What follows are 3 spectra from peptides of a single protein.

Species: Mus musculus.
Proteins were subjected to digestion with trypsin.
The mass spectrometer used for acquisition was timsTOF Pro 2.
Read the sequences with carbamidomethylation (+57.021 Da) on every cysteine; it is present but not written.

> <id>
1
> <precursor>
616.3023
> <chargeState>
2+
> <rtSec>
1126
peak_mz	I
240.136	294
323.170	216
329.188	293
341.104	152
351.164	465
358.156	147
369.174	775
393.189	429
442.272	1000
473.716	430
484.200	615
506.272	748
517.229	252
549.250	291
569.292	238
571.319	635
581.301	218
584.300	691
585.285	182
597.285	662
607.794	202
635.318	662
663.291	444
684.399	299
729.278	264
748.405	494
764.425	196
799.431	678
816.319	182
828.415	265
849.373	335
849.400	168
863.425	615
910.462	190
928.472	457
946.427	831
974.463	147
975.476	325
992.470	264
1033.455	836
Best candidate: (pyro)-QKEDLELAM(ox)R - 99%
Fragment annotation: 442.272 = y4-CH4SO, 369.174 = b3, 506.272 = y4, 584.300 = prec-CH4SO^2, 799.431 = y7-CH4SO, 597.285 = b5, 635.318 = y5, 571.319 = y5-CH4SO, 484.200 = b4, 863.425 = y7, 748.405 = y6, 351.164 = b3-H2O, 928.472 = y8-CH4SO, 393.189 = y3, 684.399 = y6-CH4SO, 240.136 = b2, 992.470 = y8, 569.292 = a5, 607.794 = prec-NH3^2, 910.462 = b8, 974.463 = y8-H2O

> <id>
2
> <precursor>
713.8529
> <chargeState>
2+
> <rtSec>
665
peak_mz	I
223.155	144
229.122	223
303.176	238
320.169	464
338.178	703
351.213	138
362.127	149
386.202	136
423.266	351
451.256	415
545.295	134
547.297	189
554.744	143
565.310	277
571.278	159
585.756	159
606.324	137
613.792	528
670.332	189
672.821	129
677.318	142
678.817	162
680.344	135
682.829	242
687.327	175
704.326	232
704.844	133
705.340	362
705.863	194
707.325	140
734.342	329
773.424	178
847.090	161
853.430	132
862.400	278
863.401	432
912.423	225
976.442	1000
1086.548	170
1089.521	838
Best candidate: SLHINGAGSASEQR - 99%
Fragment annotation: 976.442 = y10, 1089.521 = y11, 338.178 = b3, 613.792 = y12^2, 320.169 = b3-H2O, 451.256 = b4, 705.340 = prec-NH3^2, 423.266 = a4, 734.342 = y7, 862.400 = y9, 565.310 = b5, 303.176 = y2, 547.297 = b5-H2O, 670.332 = y13^2, 677.318 = y6, 704.844 = prec-H2O^2

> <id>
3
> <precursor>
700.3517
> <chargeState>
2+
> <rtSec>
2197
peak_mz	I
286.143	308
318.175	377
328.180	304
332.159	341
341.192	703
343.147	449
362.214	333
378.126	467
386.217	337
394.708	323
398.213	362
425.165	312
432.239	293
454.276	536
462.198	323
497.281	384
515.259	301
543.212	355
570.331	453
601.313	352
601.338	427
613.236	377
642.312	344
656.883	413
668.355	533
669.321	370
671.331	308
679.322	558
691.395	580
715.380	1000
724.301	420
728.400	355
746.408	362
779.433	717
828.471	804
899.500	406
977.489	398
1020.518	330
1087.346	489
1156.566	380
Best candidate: (pyro)-QM(ox)LEALNFLHGK - 99%
Fragment annotation: 715.380 = y6, 828.471 = y7, 341.192 = y3, 454.276 = y4, 668.355 = prec-CH4SO^2, 601.338 = y5, 899.500 = y8, 398.213 = internal-FLH

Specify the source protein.
Serine/threonine-protein kinase 10 (Stk10, O55098).

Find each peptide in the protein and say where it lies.
QMLEALNFLHGK (140-151), QKEDLELAMR (701-710), SLHINGAGSASEQR (823-836).

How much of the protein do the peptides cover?
36 of 966 residues (4%).